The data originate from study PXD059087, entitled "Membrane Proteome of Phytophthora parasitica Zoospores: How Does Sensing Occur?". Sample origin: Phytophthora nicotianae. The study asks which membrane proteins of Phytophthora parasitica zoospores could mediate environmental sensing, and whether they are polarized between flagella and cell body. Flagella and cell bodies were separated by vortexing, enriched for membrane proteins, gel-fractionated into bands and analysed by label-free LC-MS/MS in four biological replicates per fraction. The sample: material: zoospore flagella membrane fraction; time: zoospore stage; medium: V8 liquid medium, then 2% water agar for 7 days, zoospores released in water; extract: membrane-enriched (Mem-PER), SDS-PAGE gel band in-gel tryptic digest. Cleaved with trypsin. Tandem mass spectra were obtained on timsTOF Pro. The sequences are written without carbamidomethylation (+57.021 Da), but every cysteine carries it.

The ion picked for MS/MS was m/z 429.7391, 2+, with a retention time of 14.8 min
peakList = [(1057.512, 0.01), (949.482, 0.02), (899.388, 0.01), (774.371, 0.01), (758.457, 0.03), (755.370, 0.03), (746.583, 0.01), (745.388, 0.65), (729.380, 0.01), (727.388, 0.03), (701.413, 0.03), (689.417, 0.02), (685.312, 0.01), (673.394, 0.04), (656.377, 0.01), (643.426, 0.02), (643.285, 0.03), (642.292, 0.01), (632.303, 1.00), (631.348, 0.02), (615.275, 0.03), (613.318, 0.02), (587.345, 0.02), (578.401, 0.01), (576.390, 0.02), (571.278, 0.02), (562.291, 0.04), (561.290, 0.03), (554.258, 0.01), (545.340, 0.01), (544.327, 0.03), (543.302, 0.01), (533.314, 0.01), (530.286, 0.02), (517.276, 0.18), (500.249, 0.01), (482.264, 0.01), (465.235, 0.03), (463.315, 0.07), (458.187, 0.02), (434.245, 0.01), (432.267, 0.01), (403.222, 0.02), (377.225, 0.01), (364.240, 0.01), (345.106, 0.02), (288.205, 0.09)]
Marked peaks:
- y2, 288.205
- DND internal, 345.106
- y4-NH3, 500.249
- y4, 517.276
- b5, 571.278
- y5-NH3, 615.275
- y5, 632.303
- y6, 745.388
Candidates, best first:
1. LLDNDIR (prob. 0.99)
Modifications: none; Chemical formula: C36H63N11O13; Precursor error: +3.5 ppm; Bonds covered: 4 of 6; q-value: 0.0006; Protein: 26S protease regulatory subunit 6A (AM587_10014379, W2HLE1); Taxon: Phytophthora nicotianae; Observed mass: 857.464 Da